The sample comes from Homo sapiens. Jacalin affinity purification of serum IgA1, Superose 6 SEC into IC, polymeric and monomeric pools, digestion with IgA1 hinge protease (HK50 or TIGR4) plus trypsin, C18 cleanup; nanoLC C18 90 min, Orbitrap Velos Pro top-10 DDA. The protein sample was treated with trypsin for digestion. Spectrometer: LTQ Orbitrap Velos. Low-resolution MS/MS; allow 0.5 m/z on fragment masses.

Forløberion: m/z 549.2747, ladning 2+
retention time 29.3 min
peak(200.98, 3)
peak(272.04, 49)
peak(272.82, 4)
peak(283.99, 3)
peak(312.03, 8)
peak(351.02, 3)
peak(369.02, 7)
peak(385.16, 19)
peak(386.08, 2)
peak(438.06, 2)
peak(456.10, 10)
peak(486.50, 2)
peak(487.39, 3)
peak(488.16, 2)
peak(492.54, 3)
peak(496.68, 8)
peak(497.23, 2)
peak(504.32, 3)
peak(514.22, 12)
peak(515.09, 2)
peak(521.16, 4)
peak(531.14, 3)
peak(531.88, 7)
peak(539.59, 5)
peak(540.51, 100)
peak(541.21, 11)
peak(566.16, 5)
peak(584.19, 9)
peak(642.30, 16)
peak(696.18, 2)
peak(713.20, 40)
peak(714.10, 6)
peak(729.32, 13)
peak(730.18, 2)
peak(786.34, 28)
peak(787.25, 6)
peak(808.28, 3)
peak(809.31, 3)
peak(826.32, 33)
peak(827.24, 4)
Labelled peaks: no assignments
Proposed sequence: unassigned
Neutral mass: 1096.535 Da